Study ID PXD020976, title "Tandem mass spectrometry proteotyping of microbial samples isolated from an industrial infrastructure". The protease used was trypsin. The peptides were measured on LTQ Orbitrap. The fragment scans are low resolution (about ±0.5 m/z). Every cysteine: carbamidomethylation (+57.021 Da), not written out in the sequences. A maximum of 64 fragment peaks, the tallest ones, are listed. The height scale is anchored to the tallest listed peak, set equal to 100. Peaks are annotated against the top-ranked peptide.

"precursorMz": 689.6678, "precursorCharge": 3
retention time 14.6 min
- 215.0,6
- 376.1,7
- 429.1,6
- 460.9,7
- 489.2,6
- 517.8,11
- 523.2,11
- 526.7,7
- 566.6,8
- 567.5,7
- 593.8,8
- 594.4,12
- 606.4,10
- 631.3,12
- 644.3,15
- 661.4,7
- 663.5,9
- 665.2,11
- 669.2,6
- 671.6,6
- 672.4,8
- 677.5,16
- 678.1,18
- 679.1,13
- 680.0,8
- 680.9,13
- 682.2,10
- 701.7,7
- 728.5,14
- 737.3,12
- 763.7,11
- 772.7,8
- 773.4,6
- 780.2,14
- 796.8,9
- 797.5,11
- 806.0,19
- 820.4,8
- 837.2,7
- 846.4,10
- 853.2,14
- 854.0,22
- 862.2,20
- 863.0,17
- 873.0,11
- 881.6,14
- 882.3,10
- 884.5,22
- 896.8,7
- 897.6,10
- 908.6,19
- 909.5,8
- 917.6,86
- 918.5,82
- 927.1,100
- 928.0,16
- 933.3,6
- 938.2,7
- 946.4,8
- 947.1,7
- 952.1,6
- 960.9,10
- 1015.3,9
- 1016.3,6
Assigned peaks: y4+ 376.1 | y5+ +F 523.2 | y6+ +A 594.4 | y7+ +A 665.2 | y8+ +D 780.2 | y12++ 526.7 | y17++ 806.0 | y18++ +I 862.2 | y19++ +E 927.1 | b2+ +TL 215.0 | b9+ 1015.3 | b12++ +GGG 593.8 | b13++ +T 644.3 | b14++ +D 701.7 | b15++ +A 737.3 | b16++ +A 772.7 | b17++ +F 846.4 | b18++ +A 882.3 | b19++ +A 917.6 | b20++ +S 960.9 | y11-H2O++ 489.2 | b6-H2O+ 669.2 | b15-H2O++ 728.5 | b18-H2O++ 873.0 | b19-H2O++ 908.6 | b20-H2O++ 952.1 | b9+ isotope 1016.3
Interpretation: TLEIDDKAEGGGTDAAFAASK - 99%
Modifications: none; Monoisotopic mass: 2065.9804 Da; Mass error: +0.6 ppm; Precursor neutral mass: 2065.982 Da; Order not shown by the fragments: T1-L2, D5-E9